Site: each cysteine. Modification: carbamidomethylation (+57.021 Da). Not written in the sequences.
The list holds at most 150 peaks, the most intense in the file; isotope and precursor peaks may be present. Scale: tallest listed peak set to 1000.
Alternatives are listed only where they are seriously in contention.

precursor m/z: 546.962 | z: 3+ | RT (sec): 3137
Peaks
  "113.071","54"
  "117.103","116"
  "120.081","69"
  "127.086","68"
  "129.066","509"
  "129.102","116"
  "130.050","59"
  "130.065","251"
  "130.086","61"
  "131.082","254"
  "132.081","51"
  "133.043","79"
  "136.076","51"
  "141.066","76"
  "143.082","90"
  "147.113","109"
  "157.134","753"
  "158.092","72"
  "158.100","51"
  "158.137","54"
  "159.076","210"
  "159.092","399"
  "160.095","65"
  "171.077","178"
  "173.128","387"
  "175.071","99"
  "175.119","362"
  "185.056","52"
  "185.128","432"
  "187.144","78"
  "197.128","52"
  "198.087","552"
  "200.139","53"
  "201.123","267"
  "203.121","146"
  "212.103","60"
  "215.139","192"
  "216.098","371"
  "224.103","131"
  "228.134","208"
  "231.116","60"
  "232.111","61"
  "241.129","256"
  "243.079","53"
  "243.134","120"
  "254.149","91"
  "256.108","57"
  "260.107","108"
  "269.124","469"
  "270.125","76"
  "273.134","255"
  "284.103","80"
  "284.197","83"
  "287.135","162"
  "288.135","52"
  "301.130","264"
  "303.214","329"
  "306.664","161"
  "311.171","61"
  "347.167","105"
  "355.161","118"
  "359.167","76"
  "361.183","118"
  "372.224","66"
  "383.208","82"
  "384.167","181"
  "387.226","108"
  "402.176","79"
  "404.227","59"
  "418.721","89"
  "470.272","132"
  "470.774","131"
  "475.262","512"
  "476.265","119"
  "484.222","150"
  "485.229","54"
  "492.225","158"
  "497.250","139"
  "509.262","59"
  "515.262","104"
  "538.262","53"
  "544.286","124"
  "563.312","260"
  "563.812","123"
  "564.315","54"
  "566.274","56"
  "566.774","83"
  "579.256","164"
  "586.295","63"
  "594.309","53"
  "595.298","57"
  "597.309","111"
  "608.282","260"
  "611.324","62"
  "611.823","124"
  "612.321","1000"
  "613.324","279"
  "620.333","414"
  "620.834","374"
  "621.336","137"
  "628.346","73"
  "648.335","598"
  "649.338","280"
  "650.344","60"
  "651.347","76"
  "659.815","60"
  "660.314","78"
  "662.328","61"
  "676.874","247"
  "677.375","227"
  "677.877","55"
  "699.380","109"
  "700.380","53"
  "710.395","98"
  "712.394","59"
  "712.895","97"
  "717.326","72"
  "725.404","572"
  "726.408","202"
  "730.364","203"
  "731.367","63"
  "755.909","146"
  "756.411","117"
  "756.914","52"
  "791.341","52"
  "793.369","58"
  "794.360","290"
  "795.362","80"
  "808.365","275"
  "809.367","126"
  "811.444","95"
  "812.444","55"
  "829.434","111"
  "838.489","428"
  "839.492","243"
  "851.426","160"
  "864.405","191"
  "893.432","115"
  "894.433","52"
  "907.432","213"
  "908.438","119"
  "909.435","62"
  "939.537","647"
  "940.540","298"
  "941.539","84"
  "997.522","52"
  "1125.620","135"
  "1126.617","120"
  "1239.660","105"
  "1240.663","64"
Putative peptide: GASAINWTLIHGDRK [secure]
PTMs: none | Calculated mass: 1637.8638 Da | Share of listed intensity explained: 59% | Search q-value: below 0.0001 | From protein: formyltetrahydrofolate dehydrogenase (aldh1l1, A0A8C4HCS5) | Residues: 158-172 | Protein's organism: Dicentrarchus labrax | Measured neutral mass: 1637.864 Da | Stretches of unproven order: G1-A2
Peak identities: 129.07 b2, 129.10 y1-H2O, 130.09 y1-NH3, 131.08 internal AS-CO, 141.07 internal AS-H2O, 147.11 y1, 157.13 internal AI-CO, 158.14 internal AI-CO iso1, 159.08 internal AS, 159.09 imm(W), 160.10 imm(W) iso1, 185.13 internal AI, 187.14 internal TL-CO, 197.13 internal TL-H2O, 198.09 b3-H2O, 200.14 internal IN-CO, 215.14 internal TL, 216.10 b3, 228.13 internal IN, 269.12 b4-H2O, 270.13 internal WT-H2O, 273.13 internal NW-CO, 287.14 b4, 288.14 internal WT, 301.13 internal NW, 303.21 y2, 306.66 y5++, 384.17 internal NWT-H2O, 402.18 internal NWT, 470.27 y8++, 470.77 y8++ iso1, 475.26 y4, 476.27 y4 iso1, 515.26 internal INWT, 563.31 y9++, 563.81 y9++ iso1, 564.32 y9++ iso2, 594.31 y5-H2O, 595.30 y5-NH3, 611.32 b12++, 611.82 y10-NH3++, 612.32 y5, 613.32 y5 iso1, 620.33 y10++, 620.83 y10++ iso1, 621.34 y10++ iso2, 676.87 y11++, 677.38 y11++ iso1, 677.88 y11++ iso2, 712.39 y12++, 712.90 y12++ iso1, 725.40 y6, 726.41 y6 iso1, 755.91 y13++, 756.41 y13++ iso1, 756.91 y13++ iso2, 838.49 y7, 839.49 y7 iso1, 939.54 y8, 940.54 y8 iso1, 941.54 y8 iso2, 1125.62 y9, 1126.62 y9 iso1, 1239.66 y10, 1240.66 y10 iso1

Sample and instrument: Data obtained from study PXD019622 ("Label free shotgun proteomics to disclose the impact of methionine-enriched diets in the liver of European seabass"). The sample was obtained from Dicentrarchus labrax. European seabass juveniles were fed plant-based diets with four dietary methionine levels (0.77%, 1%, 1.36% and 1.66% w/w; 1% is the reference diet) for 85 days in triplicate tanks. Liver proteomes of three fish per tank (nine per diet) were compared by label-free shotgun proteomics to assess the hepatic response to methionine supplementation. Sample details: material: liver; time: 85 days of feeding. The proteins had been digested by trypsin. Measured on Q Exactive.